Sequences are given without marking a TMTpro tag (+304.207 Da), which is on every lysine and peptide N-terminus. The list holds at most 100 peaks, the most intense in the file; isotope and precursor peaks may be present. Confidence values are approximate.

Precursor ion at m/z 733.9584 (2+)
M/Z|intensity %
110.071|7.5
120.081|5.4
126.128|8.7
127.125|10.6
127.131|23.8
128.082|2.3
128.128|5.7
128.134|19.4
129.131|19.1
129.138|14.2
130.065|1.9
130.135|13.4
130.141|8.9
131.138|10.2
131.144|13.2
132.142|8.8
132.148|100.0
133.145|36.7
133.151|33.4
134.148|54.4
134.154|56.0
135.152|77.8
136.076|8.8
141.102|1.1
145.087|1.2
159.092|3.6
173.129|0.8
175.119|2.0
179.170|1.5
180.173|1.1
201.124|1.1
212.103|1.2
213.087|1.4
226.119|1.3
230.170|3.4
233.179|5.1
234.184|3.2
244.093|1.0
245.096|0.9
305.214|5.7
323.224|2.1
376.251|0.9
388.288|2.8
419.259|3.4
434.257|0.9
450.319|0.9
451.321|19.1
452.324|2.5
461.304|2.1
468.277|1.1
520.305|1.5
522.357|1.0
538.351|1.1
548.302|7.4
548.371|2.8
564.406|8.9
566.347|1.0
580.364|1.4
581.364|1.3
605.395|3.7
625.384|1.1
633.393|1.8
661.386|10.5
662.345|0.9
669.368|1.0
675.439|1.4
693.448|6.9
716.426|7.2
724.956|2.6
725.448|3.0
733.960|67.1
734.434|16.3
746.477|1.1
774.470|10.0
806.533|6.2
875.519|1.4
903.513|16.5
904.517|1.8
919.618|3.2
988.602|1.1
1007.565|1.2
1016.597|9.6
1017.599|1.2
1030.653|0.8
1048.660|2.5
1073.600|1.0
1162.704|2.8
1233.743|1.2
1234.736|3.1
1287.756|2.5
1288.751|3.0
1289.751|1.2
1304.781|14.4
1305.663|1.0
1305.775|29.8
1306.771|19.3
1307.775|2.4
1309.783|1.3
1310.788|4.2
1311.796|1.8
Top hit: NELLEIK
Estimated probability: 0.95
Elemental formula: C54[13C]14H117N11[15N]4O19
Calculated monoisotopic mass: 1465.9001 Da
Error: +1.4 ppm
Bonds covered: 6 of 6
Measured neutral mass: 1465.902 Da
Peaks accounted for:
126.128,reporter
127.125,reporter
127.131,reporter
128.128,reporter
128.134,reporter
129.131,reporter
129.138,reporter
130.135,reporter
130.141,reporter
131.138,reporter
131.144,reporter
132.142,reporter
132.148,reporter
133.145,reporter
133.151,reporter
134.148,reporter
134.154,reporter
135.152,reporter
305.214,whole tag
419.259,b1+
451.321,y1+
452.324,y1+ isotope
520.305,a2+
548.302,b2+
564.406,y2+
633.393,a3+
661.386,b3+
675.439,y3-H2O+
693.448,y3+
724.956,p-H2O++
725.448,p-NH3++
733.960,p++
746.477,a4+
774.470,b4+
806.533,y4+
875.519,a5+
903.513,b5+
904.517,b5+ isotope
919.618,y5+
988.602,a6+
1016.597,b6+
1017.599,b6+ isotope
1030.653,y6-H2O+
1048.660,y6+

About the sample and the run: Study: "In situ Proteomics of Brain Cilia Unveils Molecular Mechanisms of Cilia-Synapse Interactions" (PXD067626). The sample analysed here came from Mus musculus. The sample: extract: streptavidin-enriched biotinylated proteins; fraction: fraction 4. Protein digestion was performed with trypsin. These are HCD spectra.